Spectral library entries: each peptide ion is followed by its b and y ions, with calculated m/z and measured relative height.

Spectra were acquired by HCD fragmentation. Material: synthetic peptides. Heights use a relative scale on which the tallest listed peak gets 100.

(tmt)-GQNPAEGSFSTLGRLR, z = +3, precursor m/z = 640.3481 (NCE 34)
175.119/24% "y1",251.166/1% "y4^2",287.192/6% "b1",288.203/5% "y2",
307.708/3% "y5^2",358.232/4% "y6^2",401.748/4% "y7^2",415.250/18% "b2",
444.304/1% "y3",475.283/4% "y8^2",518.799/2% "y9^2",529.293/100% "b3",
547.309/14% "y10^2",611.831/2% "y11^2",614.410/3% "y5",626.346/5% "b4",
695.875/12% "y13^2",697.383/15% "b5",715.457/4% "y6",752.897/3% "y14^2",
802.489/6% "y7",816.421/7% "b14^2",816.926/7% "y15^2",826.426/13% "b6",
872.963/7% "b15^2",883.447/18% "b7",949.558/3% "y8",970.479/8% "b8",
1036.590/2% "y9",1093.611/6% "y10",1222.654/4% "y11",1293.691/1% "y12",
1390.744/2% "y13"

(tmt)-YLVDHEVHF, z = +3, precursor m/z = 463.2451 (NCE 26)
166.086/44% "y1",303.145/22% "y2",334.661/36% "y5^2",392.175/13% "y6^2",
393.234/23% "b1",402.214/13% "y3",429.240/30% "b5^2",441.709/3% "y7^2",
493.761/100% "b6^2",506.318/71% "b2",531.256/19% "y4",543.295/75% "b7^2",
605.386/28% "b3",611.825/50% "b8^2",668.315/23% "y5",720.413/86% "b4",
783.342/22% "y6",857.472/4% "b5",882.410/4% "y7",986.514/12% "b6",
995.495/2% "y8",1085.583/24% "b7"

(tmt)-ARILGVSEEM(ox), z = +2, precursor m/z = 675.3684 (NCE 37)
166.053/52% "y1",295.096/7% "y2",301.207/5% "b1",370.753/12% "b5^2",
420.287/14% "b6^2",457.308/14% "b2",463.803/34% "b7^2",511.170/1% "y4",
528.324/96% "b8^2",592.845/100% "b9^2",683.477/9% "b4",740.498/21% "b5",
839.566/19% "b6",926.598/18% "b7",1055.641/32% "b8",1184.684/10% "b9"

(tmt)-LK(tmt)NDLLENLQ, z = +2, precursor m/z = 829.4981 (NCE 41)
147.076/35% "y1",260.160/12% "y2",343.254/15% "b1",521.837/100% "b5^2",
578.379/77% "b6^2",642.900/81% "b7^2",699.922/50% "b8^2",814.555/8% "b3",
929.582/65% "b4",1042.666/19% "b5",1155.750/12% "b6",1284.793/8% "b7",
1398.836/8% "b8"

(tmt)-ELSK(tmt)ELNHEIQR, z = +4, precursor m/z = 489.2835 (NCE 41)
175.119/49% "y1",303.178/19% "y2",341.685/20% "y5^2",359.213/29% "b1",
416.262/66% "y3",458.797/57% "b4^2",470.610/2% "b8^3",472.297/17% "b2",
523.318/100% "b5^2",545.304/75% "y4",559.329/11% "b3",579.860/31% "b6^2",
636.882/66% "b7^2",682.363/21% "y5",796.406/10% "y6",798.457/2% "y11^2",
890.504/5% "b11^2",909.490/3% "y7",1038.533/2% "y8",1045.629/2% "b5"

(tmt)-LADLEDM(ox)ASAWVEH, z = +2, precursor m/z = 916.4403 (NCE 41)
156.077/100% "y1",285.119/20% "y2",343.254/29% "b1",384.188/8% "y3",
414.291/18% "b2",529.318/77% "b3",570.267/2% "y4",641.304/2% "y5",
642.402/34% "b4",771.445/31% "b5",886.472/68% "b6",1033.507/4% "b7",
1104.544/3% "b8",1191.576/3% "b9",1262.614/2% "b10"

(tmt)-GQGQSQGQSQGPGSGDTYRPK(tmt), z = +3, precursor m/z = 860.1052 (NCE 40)
237.168/2% "y2^2",287.192/26% "b1",376.276/16% "y1",396.750/5% "y4^2",
415.250/39% "b2",447.274/43% "y5^2",472.272/34% "b3",473.328/100% "y2",
504.787/2% "y6^2",533.298/2% "y7^2",576.814/3% "y8^2",600.330/79% "b4",
605.325/1% "y9^2",629.430/6% "y3",653.851/17% "y10^2",682.362/21% "y11^2",
687.362/40% "b5",746.391/4% "y12^2",789.907/6% "y13^2",792.493/5% "y4",
815.421/44% "b6",853.937/2% "y14^2",872.442/33% "b7",882.447/4% "y15^2",
893.541/42% "y5",989.993/2% "y17^2",1000.501/27% "b8",1008.568/5% "y6",
1053.494/3% "b19^2",1054.022/2% "y18^2",1065.589/14% "y7",1082.533/1% "y19^2",
1087.533/14% "b9",1152.621/11% "y8",1209.642/17% "y9",1215.592/11% "b10",
1272.613/8% "b11",1306.695/29% "y10",1363.717/37% "y11",1491.775/6% "y12",
1513.719/2% "b14",1578.807/11% "y13",1685.768/2% "b16",1706.866/1% "y14",
1763.887/4% "y15"

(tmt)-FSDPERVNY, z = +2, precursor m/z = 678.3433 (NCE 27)
296.124/2% "y2",377.239/5% "b1",464.271/3% "b2",481.251/5% "b6^2",
551.294/4% "y4",579.298/96% "b3",587.806/4% "b8^2",676.350/1% "b4",
777.389/100% "y6",805.393/5% "b5",979.448/5% "y8"

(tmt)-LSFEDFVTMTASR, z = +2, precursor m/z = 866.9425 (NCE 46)
175.119/45% "y1",262.151/9% "y2",333.188/9% "y3",343.254/48% "b1",
430.286/31% "b2",434.236/8% "y4",565.276/7% "y5",577.355/15% "b3",
652.303/1% "y11^2",666.324/6% "y6",706.397/14% "b4",765.392/3% "y7",
821.424/100% "b5",912.461/18% "y8",968.493/21% "b6",1027.488/4% "y9",
1067.561/4% "b7",1168.609/1% "b8",1390.631/2% "y12"

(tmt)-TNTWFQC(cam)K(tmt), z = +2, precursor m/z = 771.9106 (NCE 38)
331.218/48% "b1",376.276/66% "y1",445.261/60% "b2",536.306/100% "y2",
546.308/92% "b3",664.365/81% "y3",732.388/77% "b4",811.433/93% "y4",
879.456/47% "b5",997.513/40% "y5",1007.515/34% "b6",1098.560/17% "y6",
1167.545/7% "b7",1212.603/17% "y7"

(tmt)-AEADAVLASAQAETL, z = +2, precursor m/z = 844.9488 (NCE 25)
132.102/6% "y1",233.150/24% "y2",362.192/6% "y3",433.229/4% "y4",
501.287/4% "b3",561.288/9% "y5",616.314/10% "b4",632.325/4% "y6",
687.351/21% "b5",719.357/5% "y7",786.419/100% "b6",790.394/2% "y8",
899.504/76% "b7",903.478/5% "y9",970.541/85% "b8",1057.573/27% "b9",
1128.610/21% "b10",1256.668/28% "b11",1327.706/13% "b12",1456.748/4% "b13"